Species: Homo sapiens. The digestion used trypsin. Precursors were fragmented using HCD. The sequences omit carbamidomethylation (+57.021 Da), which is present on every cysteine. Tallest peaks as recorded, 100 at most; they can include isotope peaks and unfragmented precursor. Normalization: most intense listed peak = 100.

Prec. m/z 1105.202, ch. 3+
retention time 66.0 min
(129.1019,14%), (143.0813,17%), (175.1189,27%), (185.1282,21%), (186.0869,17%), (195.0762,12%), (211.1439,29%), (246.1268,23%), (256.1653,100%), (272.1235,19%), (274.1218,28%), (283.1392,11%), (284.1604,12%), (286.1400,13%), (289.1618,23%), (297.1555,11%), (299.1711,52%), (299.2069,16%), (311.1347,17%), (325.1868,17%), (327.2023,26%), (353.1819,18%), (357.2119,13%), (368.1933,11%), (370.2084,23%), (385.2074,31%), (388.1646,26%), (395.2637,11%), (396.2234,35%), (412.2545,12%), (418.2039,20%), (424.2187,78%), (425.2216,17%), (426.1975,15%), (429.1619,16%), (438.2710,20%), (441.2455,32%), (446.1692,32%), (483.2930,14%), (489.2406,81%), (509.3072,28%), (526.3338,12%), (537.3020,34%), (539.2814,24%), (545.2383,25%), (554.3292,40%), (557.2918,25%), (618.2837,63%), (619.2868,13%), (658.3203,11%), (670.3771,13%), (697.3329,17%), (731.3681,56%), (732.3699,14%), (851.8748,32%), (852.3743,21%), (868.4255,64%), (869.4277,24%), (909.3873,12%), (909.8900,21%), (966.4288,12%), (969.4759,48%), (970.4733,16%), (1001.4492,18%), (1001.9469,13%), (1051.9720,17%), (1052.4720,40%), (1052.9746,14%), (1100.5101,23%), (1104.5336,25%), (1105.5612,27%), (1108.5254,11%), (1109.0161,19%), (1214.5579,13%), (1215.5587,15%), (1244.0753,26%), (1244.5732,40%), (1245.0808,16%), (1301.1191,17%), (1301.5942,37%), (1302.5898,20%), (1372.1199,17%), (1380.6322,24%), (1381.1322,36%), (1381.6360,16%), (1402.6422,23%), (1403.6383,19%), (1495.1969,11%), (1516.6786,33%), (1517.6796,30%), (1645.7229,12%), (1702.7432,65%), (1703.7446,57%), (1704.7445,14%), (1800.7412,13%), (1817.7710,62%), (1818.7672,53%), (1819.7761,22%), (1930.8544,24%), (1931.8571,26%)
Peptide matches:
  AALANLCIGDVITAIDGENTSNMTHLEAQ[Deamidated]NR: 0.85
  AALANLCIGDVITAIDGENTSNMTHLEAQN[Deamidated]R: 0.10
Explained intensity: 80%
Organism: Homo sapiens
Measured neutral mass: 3312.584 Da
Order not shown by the fragments: C7-I8, D10-V11
Matched peaks (best match): b3 at 256.1653 | y4 at 489.2406 | b5-NH3 at 424.2187 | y15 at 1702.7432 | y7 at 868.4255 | y5 at 618.2837 | y16 at 1817.7710 | y15 isotope at 1703.7446 | y6 at 731.3681 | y16 isotope at 1818.7672 | internal LAN at 299.1711 | y8 at 969.4759 | y23(2+) isotope at 1244.5732 | y19(2+) isotope at 1052.4720 | b6 at 554.3292 | y11 at 1301.5942 | y25(2+) isotope at 1381.1322 | b6-NH3 at 537.3020 | y13 at 1516.6786 | y15(2+) at 851.8748 | b5 at 441.2455 | internal CIGD at 446.1692 | internal IGDV at 385.2074 | y13 isotope at 1517.6796 | internal LC at 274.1218 | y1 at 175.1189 | internal NLC at 388.1646 | y17 isotope at 1931.8571 | y23(2+) at 1244.0753 | b4 at 327.2023 | y17 at 1930.8544 | y25(2+) at 1380.6322 | y7 isotope at 869.4277 | internal LC-CO at 246.1268 | y12 at 1402.6422 | y9 at 1100.5101 | y2 at 289.1618 | internal ALAN at 370.2084 | y16 2nd isotope at 1819.7761 | internal AL at 185.1282 | y16(2+) isotope at 909.8900 | y15(2+) isotope at 852.3743 | y11 isotope at 1302.5898 | y3 at 418.2039 | y12 isotope at 1403.6383 | internal GDV at 272.1235 | y18(2+) at 1001.4492 | y25-NH3(2+) at 1372.1199 | y19(2+) at 1051.9720 | internal AN at 186.0869 | b7-NH3 at 697.3329 | b2 at 143.0813 | b5-NH3 isotope at 425.2216 | y25(2+) 2nd isotope at 1381.6360 | y8 isotope at 970.4733 | y23(2+) 2nd isotope at 1245.0808 | a4 at 299.2069 | y22(2+) at 1215.5587 | y15 2nd isotope at 1704.7445 | y6 isotope at 732.3699 | y19(2+) 2nd isotope at 1052.9746 | y5 isotope at 619.2868 | y16-NH3 at 1800.7412 | y10 at 1214.5579 | y18(2+) isotope at 1001.9469 | internal IGD at 286.1400 | y16(2+) at 909.3873 | y14 at 1645.7229 | internal LANL at 412.2545 | a6 at 526.3338 | y20(2+) at 1108.5254